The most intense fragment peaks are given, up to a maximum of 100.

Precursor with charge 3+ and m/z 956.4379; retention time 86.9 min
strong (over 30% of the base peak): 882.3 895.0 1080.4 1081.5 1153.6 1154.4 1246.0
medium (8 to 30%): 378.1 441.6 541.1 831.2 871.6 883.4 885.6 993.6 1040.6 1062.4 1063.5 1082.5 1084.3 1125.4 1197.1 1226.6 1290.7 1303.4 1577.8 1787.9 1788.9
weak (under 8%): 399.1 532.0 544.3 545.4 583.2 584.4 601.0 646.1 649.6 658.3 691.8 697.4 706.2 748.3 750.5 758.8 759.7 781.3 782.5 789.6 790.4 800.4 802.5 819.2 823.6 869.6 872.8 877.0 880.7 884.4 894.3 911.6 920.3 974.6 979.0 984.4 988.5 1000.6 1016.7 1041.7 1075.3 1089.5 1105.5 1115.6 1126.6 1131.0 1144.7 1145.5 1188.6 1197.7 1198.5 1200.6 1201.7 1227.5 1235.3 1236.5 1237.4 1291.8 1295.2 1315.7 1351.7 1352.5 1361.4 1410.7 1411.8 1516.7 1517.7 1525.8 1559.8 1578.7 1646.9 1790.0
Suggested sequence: FDDPSPETVHPEPEPIPTPSDAIHNE
Posterior probability: 0.99
Formula: C126H183N31O46
Theoretical neutral mass: 2866.2933 Da
Mass error: -0.5 ppm
Share of listed intensity explained: 61%
Protein match: Translation initiation factor eIF2B subunit alpha (gcn3, Q9USP0)
Position in protein: 269-294
Taxon: Schizosaccharomyces pombe
Stretches of unproven order: F1-D2, P6-E7, T8-V9, P13-E14, P15-I16, P17-T18, P19-D21, A22-I23, H24-E26
Fragment annotation:
y3+ 399.1
y5+ 583.2
y8+ 882.3
y8++ 441.6
y10+ 1080.4
y10++ 541.1
y12+ 1290.7
y14+ 1516.7
y15++ 823.6
y19++ 1040.6
y21++ 1153.6
y22++ 1197.1
y23++ 1246.0
y23+++ 831.2
y24++ 1303.4
b3+ 378.1
b9+ 988.5
b10+ 1125.4
b14+ 1577.8
b14++ 789.6
b16+ 1787.9
b18++ 993.6
b23++ 1235.3
y10-H2O+ 1062.4
b5-H2O+ 544.3
b16-H2O++ 885.6
y5+ isotope 584.4
y8+ isotope 883.4
y10+ isotope 1081.5
b10+ isotope 1126.6
y12+ isotope 1291.8
y14+ isotope 1517.7
b14+ isotope 1578.7
b16+ isotope 1788.9

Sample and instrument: Sample source (organism): Schizosaccharomyces pombe OY26. Conditions of this sample: strain: oy26; material: whole cell lysate; extract: in-gel digest with GluC. The protease used was Glu-C. How were the spectra acquired? On LTQ Orbitrap Elite, using CID. The fragment scans are low resolution (about ±0.5 m/z).